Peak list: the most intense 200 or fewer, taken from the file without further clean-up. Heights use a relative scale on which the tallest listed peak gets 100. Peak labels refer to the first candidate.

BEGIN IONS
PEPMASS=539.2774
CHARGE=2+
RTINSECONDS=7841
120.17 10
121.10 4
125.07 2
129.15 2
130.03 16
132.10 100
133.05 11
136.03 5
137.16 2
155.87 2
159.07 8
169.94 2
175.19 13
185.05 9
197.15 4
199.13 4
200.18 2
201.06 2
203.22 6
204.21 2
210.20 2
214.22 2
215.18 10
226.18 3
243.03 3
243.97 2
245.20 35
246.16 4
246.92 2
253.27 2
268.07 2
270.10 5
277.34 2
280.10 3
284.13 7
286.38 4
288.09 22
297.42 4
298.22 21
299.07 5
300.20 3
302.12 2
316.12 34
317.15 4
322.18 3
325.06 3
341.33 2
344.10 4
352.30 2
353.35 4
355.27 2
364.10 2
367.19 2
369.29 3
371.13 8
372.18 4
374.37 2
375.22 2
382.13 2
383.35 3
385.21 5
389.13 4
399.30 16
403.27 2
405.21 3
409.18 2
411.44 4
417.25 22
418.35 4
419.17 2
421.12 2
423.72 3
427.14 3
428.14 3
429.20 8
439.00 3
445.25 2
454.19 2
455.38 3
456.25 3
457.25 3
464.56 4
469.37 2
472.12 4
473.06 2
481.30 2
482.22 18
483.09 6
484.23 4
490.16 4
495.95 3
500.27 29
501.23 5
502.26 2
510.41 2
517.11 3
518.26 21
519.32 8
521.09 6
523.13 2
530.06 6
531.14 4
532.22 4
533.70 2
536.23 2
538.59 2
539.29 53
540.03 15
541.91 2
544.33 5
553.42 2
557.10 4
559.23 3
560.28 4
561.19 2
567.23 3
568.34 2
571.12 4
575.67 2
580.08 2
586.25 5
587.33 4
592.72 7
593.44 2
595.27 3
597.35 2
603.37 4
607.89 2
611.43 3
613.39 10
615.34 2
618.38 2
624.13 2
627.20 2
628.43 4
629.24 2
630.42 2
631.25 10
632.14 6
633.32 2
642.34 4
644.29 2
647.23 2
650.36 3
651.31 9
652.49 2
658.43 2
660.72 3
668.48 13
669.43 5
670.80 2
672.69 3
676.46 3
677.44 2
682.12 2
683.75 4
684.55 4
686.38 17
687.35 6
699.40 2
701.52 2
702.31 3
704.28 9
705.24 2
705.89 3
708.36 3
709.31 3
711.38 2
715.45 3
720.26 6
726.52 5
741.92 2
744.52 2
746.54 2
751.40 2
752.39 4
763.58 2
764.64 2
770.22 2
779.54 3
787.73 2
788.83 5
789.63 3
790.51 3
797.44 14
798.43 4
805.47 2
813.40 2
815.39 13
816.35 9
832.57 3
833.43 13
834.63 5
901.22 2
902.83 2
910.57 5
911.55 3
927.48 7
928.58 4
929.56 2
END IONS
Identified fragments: y1 (132.10); immonium W (159.07); a2 (175.19); b2-H2O (185.05); y2 (245.20); a3 (288.09); b3-H2O (298.22); b3 (316.12); b4-H2O (399.30); b4 (417.25); b4 iso1 (418.35); b5-H2O (500.27); b5-H2O iso1 (501.23); b5 (518.26); b5 iso1 (519.32); y4 (560.28); b6-H2O (686.38); b6-H2O iso1 (687.35); b6 (704.28); b6 iso1 (705.24); b7-H2O (815.39); b7-H2O iso1 (816.35); b7 (833.43); b7 iso1 (834.63)
Rank 1: DSITTWEIL, near certain
Modifications: none
Error: +1.2 ppm
Bond coverage: 6 of 8
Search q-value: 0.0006
Precursor neutral mass: 1076.540 Da
Peptide ends: one end was not made by the enzyme
Order taken from the database: D1-I3

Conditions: Species of origin: Homo sapiens. Cleaved with trypsin. MS/MS on Orbitrap Fusion, fragmentation by HCD. The fragment scans are low resolution (about ±0.5 m/z).